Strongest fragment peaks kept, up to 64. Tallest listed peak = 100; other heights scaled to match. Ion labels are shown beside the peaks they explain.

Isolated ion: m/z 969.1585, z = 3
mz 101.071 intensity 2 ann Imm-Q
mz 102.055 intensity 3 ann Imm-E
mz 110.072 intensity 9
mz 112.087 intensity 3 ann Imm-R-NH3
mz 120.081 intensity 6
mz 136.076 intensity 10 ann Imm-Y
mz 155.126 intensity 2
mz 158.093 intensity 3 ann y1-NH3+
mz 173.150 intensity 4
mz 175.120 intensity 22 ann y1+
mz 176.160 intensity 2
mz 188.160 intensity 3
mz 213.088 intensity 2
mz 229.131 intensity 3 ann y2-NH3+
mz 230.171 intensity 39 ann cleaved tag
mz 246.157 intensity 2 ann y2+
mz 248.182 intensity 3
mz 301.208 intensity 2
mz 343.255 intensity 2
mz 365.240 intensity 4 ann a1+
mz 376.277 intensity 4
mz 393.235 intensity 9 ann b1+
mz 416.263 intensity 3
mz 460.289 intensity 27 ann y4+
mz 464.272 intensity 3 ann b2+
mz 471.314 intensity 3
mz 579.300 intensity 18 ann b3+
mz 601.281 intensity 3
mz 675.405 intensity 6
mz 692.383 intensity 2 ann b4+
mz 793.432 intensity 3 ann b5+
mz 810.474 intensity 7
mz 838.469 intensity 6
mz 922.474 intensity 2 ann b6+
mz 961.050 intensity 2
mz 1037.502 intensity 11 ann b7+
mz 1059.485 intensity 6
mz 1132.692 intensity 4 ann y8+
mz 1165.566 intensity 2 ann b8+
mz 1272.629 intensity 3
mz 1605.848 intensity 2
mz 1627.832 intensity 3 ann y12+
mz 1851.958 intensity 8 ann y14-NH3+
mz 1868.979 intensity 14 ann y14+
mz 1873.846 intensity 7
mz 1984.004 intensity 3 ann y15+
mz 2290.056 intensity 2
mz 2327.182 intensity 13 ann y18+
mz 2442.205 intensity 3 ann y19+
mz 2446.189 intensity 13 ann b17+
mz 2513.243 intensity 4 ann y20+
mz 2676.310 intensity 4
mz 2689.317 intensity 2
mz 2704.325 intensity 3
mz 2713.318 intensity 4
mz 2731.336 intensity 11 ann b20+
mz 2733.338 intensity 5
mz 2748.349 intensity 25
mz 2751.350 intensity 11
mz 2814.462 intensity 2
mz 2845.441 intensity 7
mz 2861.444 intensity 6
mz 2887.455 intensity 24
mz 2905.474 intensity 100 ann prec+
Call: [+229.1629]-YADLTEDQLPSC[+57.0215]ESLK[+229.1629]DTIAR with a sodium ion in place of a proton (+21.982 Da); the site is not settled
Confidence in the match: 90%
Lower-ranked matches: none
Protein: Phosphoglycerate mutase 1 (PGAM1, P18669); Location: 142-162; Species: Homo sapiens

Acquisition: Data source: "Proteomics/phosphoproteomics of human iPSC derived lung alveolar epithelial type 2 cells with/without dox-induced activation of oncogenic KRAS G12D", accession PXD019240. Sample source (organism): Homo sapiens. Experimental condition: strain: iPSC line with NKX2-1 GFP and SFTPC tdTomato reporters; material: iPSC-derived alveolar epithelial type 2 cells; genotype: doxycycline-inducible KRAS G12D in AAVS1; extract: whole proteome; tmt mix: doxycycline vs vehicle. Digestion was done with trypsin. Source instrument: Q Exactive HF-X. These are deconvoluted peaks, so an ion of higher charge, the precursor included, can appear at its 1+ m/z.